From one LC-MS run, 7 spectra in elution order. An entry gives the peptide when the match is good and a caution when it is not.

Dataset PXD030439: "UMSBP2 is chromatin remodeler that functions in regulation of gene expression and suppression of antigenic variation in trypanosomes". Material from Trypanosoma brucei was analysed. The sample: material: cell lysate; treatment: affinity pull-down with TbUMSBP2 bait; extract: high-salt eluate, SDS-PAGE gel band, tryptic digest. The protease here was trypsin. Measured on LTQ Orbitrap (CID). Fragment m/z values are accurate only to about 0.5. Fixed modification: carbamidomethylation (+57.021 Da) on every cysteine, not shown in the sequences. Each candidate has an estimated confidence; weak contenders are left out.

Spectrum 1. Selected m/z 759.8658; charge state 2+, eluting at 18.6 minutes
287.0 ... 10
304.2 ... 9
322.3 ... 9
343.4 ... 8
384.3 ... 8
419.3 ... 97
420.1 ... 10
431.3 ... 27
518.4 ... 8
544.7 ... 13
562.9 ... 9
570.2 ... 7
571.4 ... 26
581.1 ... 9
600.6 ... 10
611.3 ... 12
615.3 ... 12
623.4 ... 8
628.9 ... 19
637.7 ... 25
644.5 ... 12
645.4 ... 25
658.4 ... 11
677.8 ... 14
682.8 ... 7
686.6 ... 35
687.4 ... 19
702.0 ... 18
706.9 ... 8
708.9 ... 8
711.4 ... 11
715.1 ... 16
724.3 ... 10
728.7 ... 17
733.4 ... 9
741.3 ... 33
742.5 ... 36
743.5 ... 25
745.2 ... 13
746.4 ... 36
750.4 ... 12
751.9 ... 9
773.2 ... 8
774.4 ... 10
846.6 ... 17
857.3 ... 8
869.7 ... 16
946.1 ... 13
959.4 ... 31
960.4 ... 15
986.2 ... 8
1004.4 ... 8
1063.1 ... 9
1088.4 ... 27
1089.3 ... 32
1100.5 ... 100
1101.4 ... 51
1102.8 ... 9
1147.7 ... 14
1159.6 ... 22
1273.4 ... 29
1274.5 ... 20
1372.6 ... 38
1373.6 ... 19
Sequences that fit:
#1 FRDPQEGEEANVK: almost certain
Fragment assignments:
ion	m/z
y10	1100.5
b3	419.3
y10 iso1	1101.4
b12	1372.6
y7	746.4
y12^2+	686.6
b8	959.4
b11	1273.4
b9	1088.4
y4	431.3
b10	1159.6
b11 iso1	1274.5
b12 iso1	1373.6
b8 iso1	960.4
b5	644.5
b3 iso1	420.1
b2-NH3	287.0
b2	304.2
y8-H2O	857.3
b6	773.2
y3-NH3	343.4

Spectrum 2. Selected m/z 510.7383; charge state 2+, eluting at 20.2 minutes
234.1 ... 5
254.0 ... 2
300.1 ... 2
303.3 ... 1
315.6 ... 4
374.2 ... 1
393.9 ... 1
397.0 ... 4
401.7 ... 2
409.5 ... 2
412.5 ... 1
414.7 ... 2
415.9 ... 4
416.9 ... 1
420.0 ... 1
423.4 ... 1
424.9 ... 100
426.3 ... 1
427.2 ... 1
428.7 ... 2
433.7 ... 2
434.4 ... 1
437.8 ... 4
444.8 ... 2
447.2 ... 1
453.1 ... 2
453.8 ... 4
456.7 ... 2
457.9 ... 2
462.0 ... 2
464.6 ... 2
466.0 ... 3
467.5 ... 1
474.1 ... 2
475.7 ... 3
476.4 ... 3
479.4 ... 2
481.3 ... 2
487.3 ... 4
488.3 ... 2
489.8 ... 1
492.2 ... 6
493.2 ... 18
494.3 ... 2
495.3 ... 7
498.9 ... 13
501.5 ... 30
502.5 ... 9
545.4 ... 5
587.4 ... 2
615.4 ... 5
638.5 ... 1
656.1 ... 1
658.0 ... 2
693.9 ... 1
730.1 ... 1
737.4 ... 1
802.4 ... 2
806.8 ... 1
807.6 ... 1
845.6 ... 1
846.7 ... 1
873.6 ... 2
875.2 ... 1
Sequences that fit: no confident match

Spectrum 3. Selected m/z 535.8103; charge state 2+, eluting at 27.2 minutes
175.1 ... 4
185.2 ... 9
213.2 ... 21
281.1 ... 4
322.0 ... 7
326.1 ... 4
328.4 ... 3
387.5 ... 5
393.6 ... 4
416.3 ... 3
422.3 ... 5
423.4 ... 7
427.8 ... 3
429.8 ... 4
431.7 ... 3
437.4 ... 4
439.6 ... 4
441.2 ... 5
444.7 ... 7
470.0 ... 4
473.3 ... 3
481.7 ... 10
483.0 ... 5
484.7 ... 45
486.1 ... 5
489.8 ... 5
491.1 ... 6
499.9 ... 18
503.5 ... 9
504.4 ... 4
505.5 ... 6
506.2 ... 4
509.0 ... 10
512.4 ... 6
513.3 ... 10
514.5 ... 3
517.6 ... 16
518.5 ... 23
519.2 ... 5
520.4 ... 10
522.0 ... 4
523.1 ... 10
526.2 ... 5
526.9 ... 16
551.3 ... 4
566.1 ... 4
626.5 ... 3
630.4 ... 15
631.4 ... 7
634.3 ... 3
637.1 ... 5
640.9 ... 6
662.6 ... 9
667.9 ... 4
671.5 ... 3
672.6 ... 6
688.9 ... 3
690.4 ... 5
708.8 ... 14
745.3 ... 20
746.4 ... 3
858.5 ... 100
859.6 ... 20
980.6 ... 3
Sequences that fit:
#1 LVLDPVEGTK: highly likely
Fragment assignments:
ion	m/z
y8	858.5
b2	213.2
y7	745.3
y8 iso1	859.6
prec-H2O^2+	526.9
y6	630.4
b5-H2O	520.4
a2	185.2
y6 iso1	631.4
b4	441.2
y4-H2O	416.3
y7 iso1	746.4

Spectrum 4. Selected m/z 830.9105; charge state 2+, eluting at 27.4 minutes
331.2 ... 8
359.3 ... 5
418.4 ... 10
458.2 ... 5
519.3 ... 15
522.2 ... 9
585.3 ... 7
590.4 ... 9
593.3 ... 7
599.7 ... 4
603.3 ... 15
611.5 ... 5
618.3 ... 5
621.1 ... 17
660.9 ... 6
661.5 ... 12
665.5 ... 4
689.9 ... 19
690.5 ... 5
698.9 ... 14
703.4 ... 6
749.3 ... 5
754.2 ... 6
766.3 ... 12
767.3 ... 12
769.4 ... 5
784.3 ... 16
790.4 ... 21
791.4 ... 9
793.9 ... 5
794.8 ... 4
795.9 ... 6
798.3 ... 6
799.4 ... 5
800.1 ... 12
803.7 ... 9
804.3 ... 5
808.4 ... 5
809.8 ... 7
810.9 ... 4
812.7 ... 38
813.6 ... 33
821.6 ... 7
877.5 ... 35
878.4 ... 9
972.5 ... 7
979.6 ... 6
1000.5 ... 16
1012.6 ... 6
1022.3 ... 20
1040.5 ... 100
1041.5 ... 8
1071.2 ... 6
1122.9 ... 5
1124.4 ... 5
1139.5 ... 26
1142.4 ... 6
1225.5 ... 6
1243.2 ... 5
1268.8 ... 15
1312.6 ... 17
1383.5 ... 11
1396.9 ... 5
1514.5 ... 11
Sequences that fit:
#1 YTQEVYSEAATSALK: almost certain
Fragment assignments:
ion	m/z
y10	1040.5
y9	877.5
y11	1139.5
y8	790.4
y13-H2O^2+	689.9
b5	621.1
b12-H2O	1312.6
b6	784.3
b8	1000.5
y5	519.3
b5-H2O	603.3
y12	1268.8
y13^2+	698.9
b6-H2O	766.3
y7	661.5
b13-H2O	1383.5
b14	1514.5
y4	418.4
b4	522.2
y9 iso1	878.4
y8 iso1	791.4
y6	590.4
y10 iso1	1041.5
y3	331.2
a8	972.5
a5	593.3
b10	1142.4
b11-H2O	1225.5
b10-H2O	1124.4
y14^2+	749.3
y13	1396.9

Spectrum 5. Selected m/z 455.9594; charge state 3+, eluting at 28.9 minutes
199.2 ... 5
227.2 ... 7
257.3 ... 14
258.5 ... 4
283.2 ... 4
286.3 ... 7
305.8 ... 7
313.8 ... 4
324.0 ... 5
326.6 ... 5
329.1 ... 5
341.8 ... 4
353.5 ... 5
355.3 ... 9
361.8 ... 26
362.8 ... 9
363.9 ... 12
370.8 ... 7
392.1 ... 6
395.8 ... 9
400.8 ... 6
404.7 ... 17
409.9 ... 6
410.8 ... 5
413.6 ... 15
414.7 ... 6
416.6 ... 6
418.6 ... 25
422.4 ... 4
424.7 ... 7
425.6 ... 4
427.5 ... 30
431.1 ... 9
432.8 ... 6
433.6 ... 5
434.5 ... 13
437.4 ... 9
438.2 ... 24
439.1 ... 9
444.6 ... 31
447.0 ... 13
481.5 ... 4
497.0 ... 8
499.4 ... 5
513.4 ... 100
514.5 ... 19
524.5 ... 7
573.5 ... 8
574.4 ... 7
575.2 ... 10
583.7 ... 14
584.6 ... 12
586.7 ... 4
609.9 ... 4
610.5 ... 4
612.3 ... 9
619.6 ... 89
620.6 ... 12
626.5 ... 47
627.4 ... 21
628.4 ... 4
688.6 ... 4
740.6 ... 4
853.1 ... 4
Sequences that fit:
#1 KAALDKLLPIQR: almost certain
Fragment assignments:
ion	m/z
y4	513.4
y11^2+	619.6
y5	626.5
b8^2+	427.5
b8-H2O^2+	418.6
y4 iso1	514.5
y11^3+	413.6
y10^2+	583.7
y4^2+	257.3
y7^2+	434.5
b5	499.4
b7	740.6

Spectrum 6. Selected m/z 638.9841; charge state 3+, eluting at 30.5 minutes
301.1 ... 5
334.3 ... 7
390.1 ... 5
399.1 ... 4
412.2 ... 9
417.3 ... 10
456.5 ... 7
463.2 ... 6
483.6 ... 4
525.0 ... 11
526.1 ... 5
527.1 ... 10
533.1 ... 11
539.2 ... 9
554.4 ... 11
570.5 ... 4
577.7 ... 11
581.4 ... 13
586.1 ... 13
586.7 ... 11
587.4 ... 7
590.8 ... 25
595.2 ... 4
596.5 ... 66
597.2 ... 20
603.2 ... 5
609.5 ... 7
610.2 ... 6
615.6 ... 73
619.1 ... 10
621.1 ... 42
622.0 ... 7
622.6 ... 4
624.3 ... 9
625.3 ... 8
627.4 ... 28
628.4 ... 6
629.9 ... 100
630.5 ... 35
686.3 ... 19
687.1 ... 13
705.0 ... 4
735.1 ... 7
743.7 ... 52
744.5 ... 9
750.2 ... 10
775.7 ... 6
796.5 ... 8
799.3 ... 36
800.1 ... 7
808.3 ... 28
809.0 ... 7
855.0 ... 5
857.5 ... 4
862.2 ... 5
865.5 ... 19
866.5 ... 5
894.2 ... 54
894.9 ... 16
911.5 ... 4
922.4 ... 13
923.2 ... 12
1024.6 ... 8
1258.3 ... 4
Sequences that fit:
#1 AGGDENLPHLDELHLER: almost certain
Fragment assignments:
ion	m/z
y10^2+	629.9
y16^3+	615.6
y15^3+	596.5
y15^2+	894.2
y12^2+	743.7
y13^2+	808.3
y11^2+	686.3
y14^2+	865.5
y16^2+	922.4
y9^2+	581.4
y14^3+	577.7
y4	554.4
y3	417.3
b6-NH3	527.1
b14^2+	750.2
b5-H2O	412.2
y13^3+	539.2
y8	1024.6
y6	796.5
y5^2+	334.3
b4	301.1
y7	911.5

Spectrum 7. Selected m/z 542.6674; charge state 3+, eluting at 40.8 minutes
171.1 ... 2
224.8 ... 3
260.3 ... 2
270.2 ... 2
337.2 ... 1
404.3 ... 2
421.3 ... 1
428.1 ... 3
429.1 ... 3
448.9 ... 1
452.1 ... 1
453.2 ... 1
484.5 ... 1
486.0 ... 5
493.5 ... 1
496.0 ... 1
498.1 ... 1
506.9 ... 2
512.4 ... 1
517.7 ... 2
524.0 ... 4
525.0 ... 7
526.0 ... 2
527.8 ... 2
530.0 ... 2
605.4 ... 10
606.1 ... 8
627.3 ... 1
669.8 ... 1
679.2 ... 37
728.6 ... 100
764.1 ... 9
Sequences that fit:
#1 VAVFPLLMKPELIR: almost certain
Fragment assignments:
ion	m/z
y12^2+	728.6
y11^2+	679.2
y10^2+	605.4
y13^2+	764.1
y12^3+	486.0